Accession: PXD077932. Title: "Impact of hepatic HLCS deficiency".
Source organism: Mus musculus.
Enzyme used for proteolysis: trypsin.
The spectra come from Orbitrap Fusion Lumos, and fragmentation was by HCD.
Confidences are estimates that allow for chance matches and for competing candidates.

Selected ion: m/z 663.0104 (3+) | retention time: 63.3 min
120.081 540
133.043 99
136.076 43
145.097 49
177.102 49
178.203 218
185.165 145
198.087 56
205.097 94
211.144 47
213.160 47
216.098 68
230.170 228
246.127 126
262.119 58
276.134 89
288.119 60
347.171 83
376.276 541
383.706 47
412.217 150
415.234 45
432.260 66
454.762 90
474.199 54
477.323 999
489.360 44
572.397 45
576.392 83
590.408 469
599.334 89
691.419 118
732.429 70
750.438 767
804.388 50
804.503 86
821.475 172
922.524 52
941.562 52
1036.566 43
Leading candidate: AAFGLSEAGFNTAC[Carbamidomethyl]LTK[TMT6plex] - 99%
PTMs: carbamidomethylation on C14 and a TMT 6/10/11-plex tag on K17 | Formula: C85[13C]4H140N21[15N]O27S | Explained intensity: 74% | Bond coverage: 9 of 16 | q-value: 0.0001 | Protein: Succinate dehydrogenase [ubiquinone] flavoprotein subunit, mitochondrial (Sdha, Q8K2B3) | Observed mass: 1986.009 Da
Annotated peaks:
| m/z | ion |
|---|---|
| 120.081 | immonium F |
| 133.043 | immonium C(cam) |
| 177.102 | int(FG-CO) |
| 198.087 | int(NT-H2O) |
| 205.097 | int(FG) |
| 216.098 | int(NT) |
| 230.170 | cleaved tag |
| 262.119 | int(FN) |
| 276.134 | int(AFG) |
| 288.119 | int(SEA) |
| 347.171 | b4+ |
| 376.276 | y1+ |
| 477.323 | y2+ |
| 572.397 | y3-H2O+ |
| 590.408 | y3+ |
| 732.429 | y4-H2O+ |
| 750.438 | y4+ |
| 804.388 | b9+ |
| 821.475 | y5+ |
| 922.524 | y6+ |
| 1036.566 | y7+ |